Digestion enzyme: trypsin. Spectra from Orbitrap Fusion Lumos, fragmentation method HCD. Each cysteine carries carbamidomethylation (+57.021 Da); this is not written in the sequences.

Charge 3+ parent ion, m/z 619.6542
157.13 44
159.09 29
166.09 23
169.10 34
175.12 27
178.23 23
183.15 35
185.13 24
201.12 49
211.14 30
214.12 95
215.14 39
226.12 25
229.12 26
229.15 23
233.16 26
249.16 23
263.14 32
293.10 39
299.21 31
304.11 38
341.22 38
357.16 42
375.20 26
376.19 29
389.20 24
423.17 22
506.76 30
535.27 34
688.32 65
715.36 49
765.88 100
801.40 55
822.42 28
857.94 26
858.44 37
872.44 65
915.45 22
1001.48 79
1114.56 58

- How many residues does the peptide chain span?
  Number of residues: 18.

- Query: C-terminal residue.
  Phenylalanine, i.e. F.

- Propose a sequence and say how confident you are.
  AAAITSDILEALGRDGHF
Match confidence: 99%
Runners-up: none found

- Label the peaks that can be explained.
  m/z 765.88: y14(2+)
m/z 214.12: b3
m/z 1001.48: y9
m/z 688.32: y6
m/z 872.44: y8
m/z 1114.56: y10
m/z 801.40: y7
m/z 201.12: internal-DI-CO
m/z 715.36: y13(2+)
m/z 157.13: internal-AI-CO
m/z 215.14: internal-IT
m/z 304.11: internal-TSD
m/z 858.44: y16(2+) M+1
m/z 822.42: y15(2+)
m/z 857.94: y16(2+)
m/z 229.12: internal-DI
m/z 185.13: internal-AI
m/z 166.09: y1

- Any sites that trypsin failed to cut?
  Cleavage was missed after R14, for a total of 1.

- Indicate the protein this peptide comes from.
  Periostin (POSTN, Q15063), residues 252 to 269.

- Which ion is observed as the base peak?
  That peak, m/z 765.88, is y14(2+): the last 14 residues (TSDILEALGRDGHF), charge 2+.

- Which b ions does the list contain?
  b3.